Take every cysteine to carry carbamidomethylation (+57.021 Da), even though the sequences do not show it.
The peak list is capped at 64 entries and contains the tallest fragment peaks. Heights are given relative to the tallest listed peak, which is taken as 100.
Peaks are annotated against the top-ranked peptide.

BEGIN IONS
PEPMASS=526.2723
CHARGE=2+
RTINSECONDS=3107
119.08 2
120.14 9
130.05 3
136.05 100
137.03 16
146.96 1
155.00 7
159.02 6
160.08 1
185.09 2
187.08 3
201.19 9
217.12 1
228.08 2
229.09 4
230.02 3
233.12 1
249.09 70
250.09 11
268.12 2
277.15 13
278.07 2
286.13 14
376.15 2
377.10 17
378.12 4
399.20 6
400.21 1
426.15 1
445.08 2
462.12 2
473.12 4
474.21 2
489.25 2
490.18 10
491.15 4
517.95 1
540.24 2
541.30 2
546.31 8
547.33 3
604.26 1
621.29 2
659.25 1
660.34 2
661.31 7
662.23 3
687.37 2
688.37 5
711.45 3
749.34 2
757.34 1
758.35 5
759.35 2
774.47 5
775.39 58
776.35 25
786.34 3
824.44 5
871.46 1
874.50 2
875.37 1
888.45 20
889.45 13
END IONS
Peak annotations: 155.00 -> y(1) +K[Label:13C(6)15N(2)] | 286.13 -> y(2) +M | 399.20 -> y(3) +L | 546.31 -> y(4) +F | 661.31 -> y(5) +D | 775.39 -> y(6) +N | 888.45 -> y(7) +L | 277.15 -> b(2) +YL | 268.12 -> y(2)-H2O | 758.35 -> y(6)-NH3 | 489.25 -> b(4)-NH3 | 749.34 -> b(6)-NH3 | 249.09 -> a(2) | 120.14 -> immonium F | 400.21 -> y(3) iso1 | 547.33 -> y(4) iso1 | 662.23 -> y(5) iso1 | 759.35 -> y(6)-NH3 iso1 | 776.35 -> y(6) iso1 | 889.45 -> y(7) iso1
Match: YLNDFLMK[Label:13C(6)15N(2)]
ID confidence: 0.99
Intensity explained: 51% | Organism: Saccharomyces cerevisiae | Neutral mass: 1050.530 Da | Order taken from the database: none

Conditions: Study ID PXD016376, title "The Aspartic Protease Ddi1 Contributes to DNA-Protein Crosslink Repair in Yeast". Sample: Saccharomyces cerevisiae. Sample conditions: material: chromatin fraction. Cleavage enzyme: trypsin. MS2 spectra: HCD, acquired on Orbitrap Fusion. Fragments were measured at unit resolution, so match them within 0.5 m/z.